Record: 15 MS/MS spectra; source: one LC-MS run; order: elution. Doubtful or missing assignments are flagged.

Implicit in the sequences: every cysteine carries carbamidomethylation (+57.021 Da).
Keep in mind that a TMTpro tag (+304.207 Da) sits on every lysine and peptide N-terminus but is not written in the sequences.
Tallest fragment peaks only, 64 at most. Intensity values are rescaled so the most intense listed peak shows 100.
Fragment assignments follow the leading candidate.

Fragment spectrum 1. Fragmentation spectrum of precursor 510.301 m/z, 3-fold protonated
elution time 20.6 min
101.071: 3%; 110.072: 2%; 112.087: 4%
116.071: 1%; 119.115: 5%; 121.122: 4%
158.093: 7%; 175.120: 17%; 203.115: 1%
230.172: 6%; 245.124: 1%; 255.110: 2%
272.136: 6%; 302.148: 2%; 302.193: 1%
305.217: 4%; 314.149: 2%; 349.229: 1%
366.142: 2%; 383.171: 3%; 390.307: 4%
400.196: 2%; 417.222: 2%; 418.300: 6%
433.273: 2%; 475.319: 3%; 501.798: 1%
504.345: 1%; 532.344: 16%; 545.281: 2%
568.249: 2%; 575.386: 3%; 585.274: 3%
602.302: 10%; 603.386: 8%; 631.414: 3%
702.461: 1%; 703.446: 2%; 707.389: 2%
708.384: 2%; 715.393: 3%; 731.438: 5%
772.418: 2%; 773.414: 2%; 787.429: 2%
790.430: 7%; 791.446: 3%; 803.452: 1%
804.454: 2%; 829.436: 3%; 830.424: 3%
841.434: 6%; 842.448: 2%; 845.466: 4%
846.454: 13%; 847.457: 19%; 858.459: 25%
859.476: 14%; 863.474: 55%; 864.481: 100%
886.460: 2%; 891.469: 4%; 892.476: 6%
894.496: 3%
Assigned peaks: none
Peptide: not identified

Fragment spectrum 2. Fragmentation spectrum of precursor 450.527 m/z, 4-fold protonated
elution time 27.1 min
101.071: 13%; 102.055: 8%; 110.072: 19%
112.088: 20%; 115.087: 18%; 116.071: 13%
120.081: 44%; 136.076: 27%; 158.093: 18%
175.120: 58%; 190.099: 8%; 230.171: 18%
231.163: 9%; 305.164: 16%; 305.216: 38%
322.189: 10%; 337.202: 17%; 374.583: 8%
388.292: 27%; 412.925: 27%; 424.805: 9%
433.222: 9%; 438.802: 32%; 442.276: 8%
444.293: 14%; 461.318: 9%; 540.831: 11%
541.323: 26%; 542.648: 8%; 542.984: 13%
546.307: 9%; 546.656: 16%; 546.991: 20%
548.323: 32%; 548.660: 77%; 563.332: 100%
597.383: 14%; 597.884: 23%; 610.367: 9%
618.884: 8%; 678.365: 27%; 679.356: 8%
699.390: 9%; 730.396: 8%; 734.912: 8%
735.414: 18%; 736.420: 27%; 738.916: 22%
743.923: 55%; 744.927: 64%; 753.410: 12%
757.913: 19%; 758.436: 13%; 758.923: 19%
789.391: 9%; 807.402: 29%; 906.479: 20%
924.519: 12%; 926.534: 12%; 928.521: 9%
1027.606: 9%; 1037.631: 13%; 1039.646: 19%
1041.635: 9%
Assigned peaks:
ion	m/z
y1 +R	175.120
y2 +F	322.189
y4 +LQ	563.332
y5 +D	678.365
y6 +E	807.402
y7 +V	906.479
b1 +R	461.318
b1 2+	231.163
b4 3+ +KVE	374.583
b5 2+ +D	618.884
b5 3+	412.925
y1-NH3	158.093
y2-NH3	305.164
y3-NH3	433.222
y4-NH3	546.307
y6-H2O	789.391
b2-NH3 2+	438.802
b5-NH3 2+	610.367
Q immonium	101.071
E immonium	102.055
R-NH3 immonium	112.088
F immonium	120.081
tag ion	305.216
Peptide: RKVEDLQFR (secure, 99%)

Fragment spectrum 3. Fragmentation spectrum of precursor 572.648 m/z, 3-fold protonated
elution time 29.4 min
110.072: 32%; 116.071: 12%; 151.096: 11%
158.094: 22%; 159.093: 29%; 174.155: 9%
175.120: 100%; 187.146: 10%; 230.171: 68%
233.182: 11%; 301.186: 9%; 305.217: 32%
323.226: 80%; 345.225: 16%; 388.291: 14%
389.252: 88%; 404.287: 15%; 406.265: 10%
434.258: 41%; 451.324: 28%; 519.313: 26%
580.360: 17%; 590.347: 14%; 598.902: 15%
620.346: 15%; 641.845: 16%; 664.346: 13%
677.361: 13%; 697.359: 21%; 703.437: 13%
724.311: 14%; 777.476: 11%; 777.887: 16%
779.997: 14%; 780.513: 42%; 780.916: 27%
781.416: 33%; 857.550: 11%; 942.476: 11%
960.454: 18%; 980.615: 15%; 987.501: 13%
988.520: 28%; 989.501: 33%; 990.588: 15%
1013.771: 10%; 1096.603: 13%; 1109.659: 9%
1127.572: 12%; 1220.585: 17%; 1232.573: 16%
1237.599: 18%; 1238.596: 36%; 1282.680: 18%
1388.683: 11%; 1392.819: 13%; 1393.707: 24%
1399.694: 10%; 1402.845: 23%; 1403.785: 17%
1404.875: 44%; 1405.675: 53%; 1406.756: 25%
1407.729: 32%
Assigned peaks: none
Peptide: no confident match

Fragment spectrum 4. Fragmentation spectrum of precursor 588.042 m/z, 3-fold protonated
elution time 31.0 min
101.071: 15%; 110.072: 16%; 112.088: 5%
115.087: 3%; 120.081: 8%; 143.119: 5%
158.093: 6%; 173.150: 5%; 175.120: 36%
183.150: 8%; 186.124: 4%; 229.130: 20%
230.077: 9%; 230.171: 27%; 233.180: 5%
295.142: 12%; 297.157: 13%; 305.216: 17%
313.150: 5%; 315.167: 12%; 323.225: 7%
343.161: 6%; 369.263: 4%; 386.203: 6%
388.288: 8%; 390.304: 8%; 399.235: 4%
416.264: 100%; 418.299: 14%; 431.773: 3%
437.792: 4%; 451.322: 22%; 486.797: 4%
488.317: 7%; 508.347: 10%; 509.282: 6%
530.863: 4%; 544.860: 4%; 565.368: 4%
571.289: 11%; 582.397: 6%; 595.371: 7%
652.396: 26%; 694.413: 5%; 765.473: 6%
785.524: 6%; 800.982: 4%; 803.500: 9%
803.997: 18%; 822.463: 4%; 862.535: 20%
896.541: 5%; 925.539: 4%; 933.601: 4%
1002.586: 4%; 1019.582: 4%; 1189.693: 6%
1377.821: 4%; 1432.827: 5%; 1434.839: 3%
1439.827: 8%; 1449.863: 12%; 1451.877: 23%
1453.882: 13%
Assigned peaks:
ion	m/z
y1 +K	451.322
b1 +I	418.299
b2 +F	565.368
b3 +E	694.413
b4 +Q	822.463
a1	390.304
Q immonium	101.071
F immonium	120.081
tag ion	305.216
Peptide: IFEQGKK (favoured, 65%) or something else (outside chance, 35%)

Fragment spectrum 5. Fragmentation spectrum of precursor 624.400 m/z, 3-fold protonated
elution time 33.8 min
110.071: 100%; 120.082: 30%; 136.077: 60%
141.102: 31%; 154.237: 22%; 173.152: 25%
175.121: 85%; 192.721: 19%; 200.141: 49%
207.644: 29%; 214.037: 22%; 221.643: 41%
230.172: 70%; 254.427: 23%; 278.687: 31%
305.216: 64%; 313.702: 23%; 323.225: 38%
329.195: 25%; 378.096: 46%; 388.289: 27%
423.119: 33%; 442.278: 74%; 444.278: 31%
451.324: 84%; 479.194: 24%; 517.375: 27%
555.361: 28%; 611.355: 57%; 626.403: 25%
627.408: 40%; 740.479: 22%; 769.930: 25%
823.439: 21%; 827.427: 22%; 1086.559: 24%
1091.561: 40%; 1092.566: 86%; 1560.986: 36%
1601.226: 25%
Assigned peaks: none
Peptide: unknown

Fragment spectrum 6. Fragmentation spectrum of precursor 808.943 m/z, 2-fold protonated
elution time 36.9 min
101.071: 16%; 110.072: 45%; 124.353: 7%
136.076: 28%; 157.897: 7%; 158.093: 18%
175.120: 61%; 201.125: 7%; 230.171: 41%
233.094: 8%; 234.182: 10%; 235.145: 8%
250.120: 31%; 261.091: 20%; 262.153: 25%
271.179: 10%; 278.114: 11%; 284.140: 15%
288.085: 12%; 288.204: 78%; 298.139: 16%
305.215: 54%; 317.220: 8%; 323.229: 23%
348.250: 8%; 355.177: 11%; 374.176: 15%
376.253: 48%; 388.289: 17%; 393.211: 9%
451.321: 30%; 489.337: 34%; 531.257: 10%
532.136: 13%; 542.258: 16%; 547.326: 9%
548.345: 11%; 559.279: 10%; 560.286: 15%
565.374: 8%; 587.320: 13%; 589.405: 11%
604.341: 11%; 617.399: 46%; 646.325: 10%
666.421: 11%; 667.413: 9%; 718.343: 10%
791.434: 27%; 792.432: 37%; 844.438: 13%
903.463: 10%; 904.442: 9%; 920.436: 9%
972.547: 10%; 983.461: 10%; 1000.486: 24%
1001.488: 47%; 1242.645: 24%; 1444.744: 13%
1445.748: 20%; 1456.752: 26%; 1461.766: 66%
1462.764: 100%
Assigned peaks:
ion	m/z
y1 +R	175.120
y2 +S	262.153
y5 +PAE	559.279
y6 +S	646.325
y9 +PWA	1000.486
b1 +A	376.253
b2 +L	489.337
b3 +Q	617.399
y1-NH3	158.093
y3-NH3	374.176
y5-NH3	542.258
y9-NH3	983.461
a3	589.405
int(PAE)	298.139
int(PWA)	355.177
Q immonium	101.071
tag ion	305.215
Peptide: ALQPWASPAESR (secure, 99%)

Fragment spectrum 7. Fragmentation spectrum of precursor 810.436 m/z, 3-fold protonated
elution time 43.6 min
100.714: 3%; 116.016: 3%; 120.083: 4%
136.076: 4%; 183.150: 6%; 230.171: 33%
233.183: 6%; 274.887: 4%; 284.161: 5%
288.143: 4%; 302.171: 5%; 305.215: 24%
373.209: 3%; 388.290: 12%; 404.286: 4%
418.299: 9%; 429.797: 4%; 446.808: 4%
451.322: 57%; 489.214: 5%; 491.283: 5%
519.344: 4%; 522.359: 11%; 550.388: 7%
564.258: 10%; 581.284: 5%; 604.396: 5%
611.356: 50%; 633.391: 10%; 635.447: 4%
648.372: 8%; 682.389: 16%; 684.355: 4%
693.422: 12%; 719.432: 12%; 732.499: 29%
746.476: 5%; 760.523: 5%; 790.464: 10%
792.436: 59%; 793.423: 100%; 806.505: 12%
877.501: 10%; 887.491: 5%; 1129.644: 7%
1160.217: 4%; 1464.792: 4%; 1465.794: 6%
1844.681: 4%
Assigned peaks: none
Peptide: none found

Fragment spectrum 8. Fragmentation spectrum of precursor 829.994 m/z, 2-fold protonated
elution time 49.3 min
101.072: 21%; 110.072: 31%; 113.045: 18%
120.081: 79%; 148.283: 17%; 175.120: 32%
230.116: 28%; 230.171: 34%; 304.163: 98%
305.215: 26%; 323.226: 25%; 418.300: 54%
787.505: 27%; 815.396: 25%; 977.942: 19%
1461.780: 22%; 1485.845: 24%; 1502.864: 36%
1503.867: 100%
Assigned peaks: none
Peptide: none found

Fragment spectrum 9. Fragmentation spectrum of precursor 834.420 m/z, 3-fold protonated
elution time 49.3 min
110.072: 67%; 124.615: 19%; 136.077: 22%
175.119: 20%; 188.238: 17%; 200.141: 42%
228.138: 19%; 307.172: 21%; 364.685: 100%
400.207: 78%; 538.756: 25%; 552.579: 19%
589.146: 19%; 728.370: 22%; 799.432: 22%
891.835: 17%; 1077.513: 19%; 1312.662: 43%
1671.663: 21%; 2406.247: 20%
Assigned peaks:
ion	m/z
y1 +R	175.119
y11	1312.662
b3 2+ +GNH	307.172
b4 +D	728.370
b4 2+	364.685
b5 2+ +A	400.207
b7 2+ +YN	538.756
H immonium	110.072
Y immonium	136.077
Peptide: GNHDAYNIPSLESIANYYR (probable, 90%)

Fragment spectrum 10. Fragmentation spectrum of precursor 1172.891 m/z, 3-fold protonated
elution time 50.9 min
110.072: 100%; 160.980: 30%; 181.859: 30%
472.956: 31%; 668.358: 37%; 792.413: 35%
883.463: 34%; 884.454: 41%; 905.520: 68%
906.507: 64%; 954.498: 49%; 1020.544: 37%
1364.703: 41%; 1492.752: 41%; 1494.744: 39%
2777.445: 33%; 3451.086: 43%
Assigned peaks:
ion	m/z
y8	792.413
y9 +L	905.520
y10 +D	1020.544
y14	1492.752
b3 +SFE	668.358
b5 +TN	883.463
b6 +A	954.498
H immonium	110.072
Peptide: SFETNAQEDTMESHLETELDLSTITSAGR (probable, 90%)

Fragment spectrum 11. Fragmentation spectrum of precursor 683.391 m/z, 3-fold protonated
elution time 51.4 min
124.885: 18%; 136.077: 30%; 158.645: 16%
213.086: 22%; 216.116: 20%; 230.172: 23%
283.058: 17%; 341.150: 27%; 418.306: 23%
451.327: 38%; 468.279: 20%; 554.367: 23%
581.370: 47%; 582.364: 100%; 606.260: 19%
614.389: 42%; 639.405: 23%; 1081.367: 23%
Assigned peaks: none
Peptide: unassigned

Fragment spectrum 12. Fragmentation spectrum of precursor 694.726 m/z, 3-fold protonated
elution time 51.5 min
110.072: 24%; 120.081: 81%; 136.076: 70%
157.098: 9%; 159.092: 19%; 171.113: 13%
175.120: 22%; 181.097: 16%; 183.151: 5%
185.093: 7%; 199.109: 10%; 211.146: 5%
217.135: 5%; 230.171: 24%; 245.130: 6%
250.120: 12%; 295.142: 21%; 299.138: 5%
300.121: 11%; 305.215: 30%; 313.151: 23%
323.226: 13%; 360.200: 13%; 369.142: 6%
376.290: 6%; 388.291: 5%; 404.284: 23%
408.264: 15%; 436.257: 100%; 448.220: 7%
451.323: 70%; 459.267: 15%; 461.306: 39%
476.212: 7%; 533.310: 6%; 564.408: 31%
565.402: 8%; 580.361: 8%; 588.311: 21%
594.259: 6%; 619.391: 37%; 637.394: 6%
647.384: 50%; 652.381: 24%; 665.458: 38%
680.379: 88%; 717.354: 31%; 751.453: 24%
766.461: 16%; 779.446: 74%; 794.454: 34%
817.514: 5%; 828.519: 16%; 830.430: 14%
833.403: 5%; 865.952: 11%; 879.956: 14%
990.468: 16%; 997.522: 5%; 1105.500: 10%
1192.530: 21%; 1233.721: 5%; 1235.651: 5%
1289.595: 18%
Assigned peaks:
ion	m/z
y1 +K	451.323
y2 +L	564.408
y3 +T	665.458
y4 +Y	828.519
b1 +M	436.257
b2 +P	533.310
b3 +F	680.379
b4 +V	779.446
a1	408.264
a3	652.381
a4	751.453
int(PT-CO)	171.113
int(PT-H2O)	181.097
int(PT)	199.109
int(PF-CO)	217.135
int(PF)	245.130
int(PTN-H2O)	295.142
int(PTN)	313.151
F immonium	120.081
Y immonium	136.076
tag ion	305.215
Peptide: MPFVPTNYYTLK (probable, 95%)

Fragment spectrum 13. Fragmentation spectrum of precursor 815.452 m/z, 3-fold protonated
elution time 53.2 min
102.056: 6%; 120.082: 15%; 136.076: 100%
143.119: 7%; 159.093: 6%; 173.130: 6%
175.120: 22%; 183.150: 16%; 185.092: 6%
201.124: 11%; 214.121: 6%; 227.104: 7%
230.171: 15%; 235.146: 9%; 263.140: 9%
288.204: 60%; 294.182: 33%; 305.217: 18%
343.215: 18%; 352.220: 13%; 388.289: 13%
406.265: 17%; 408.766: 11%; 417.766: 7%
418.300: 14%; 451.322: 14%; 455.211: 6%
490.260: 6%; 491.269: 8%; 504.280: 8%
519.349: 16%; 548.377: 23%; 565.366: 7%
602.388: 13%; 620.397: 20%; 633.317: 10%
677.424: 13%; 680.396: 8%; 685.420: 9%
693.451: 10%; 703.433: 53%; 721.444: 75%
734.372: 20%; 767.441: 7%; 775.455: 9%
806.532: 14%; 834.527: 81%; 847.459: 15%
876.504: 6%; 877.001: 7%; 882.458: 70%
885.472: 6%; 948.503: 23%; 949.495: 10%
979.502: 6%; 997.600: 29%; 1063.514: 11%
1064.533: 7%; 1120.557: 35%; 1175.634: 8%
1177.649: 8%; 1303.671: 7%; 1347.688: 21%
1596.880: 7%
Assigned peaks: none
Peptide: unassigned

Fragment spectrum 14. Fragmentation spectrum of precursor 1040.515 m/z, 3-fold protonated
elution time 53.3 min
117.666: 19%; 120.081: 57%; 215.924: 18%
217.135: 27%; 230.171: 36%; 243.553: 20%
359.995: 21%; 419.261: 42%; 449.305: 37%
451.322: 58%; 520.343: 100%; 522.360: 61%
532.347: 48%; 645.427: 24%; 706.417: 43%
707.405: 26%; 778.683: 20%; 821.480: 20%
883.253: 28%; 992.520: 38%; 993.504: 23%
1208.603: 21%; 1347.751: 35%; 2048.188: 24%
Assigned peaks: none
Peptide: unknown

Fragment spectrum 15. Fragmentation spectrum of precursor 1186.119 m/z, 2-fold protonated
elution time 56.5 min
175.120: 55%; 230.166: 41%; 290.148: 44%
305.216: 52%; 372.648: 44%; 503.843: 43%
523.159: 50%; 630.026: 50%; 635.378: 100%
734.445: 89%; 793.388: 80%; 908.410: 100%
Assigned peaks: none
Peptide: no peptide assigned

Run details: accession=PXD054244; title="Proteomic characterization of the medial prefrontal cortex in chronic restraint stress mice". Organism(s): Mus musculus. Medial prefrontal cortex lysed in SDS buffer with protease inhibitors, reduced with DTT, alkylated with iodoacetamide, acetone precipitated, digested, TMT labelled; LC-MS/MS on Orbitrap Fusion Lumos. Conditions of this sample: material: medial prefrontal cortex. The enzyme used for digestion was trypsin. Measured on Orbitrap Fusion Lumos.